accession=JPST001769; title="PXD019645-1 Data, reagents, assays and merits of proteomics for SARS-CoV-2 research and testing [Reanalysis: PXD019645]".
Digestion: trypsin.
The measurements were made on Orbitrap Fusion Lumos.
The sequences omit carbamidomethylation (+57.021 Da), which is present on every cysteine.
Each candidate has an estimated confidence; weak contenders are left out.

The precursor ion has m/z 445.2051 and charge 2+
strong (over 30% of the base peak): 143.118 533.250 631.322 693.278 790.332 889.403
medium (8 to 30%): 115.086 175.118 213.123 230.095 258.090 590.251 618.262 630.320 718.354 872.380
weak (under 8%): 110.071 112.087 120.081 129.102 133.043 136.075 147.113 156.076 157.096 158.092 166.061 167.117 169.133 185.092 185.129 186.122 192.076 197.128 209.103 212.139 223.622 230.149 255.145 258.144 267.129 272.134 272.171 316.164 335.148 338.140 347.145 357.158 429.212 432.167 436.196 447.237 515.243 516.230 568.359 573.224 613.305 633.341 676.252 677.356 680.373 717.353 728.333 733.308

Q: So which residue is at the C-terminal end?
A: R = arginine.

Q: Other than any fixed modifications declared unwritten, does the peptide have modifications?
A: No modification to report.

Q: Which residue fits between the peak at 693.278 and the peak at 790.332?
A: The interval measures 97.054 and matches proline (P), residue mass 97.053.

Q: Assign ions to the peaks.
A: 175.118 [y_1 +R], 335.148 [y_2 +C], 436.196 [y_3 +T], 533.250 [y_4 +P], 267.129 [y_4++], 693.278 [y_5 +C], 347.145 [y_5++], 790.332 [y_6 +P], 197.128 [b_2 +VP], 357.158 [b_3 +C], 158.092 [y_1-NH3], 515.243 [y_4-H2O], 676.252 [y_5-NH3], 338.140 [y_5-H2O++], 169.133 [a_2], 889.403 [precursor], 112.087 [immonium R-NH3], 133.043 [immonium C(cam)]

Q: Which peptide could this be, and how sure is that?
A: VPCPTCR
Certainty: very strong
Could also be: none close

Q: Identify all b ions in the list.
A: b2 and b3.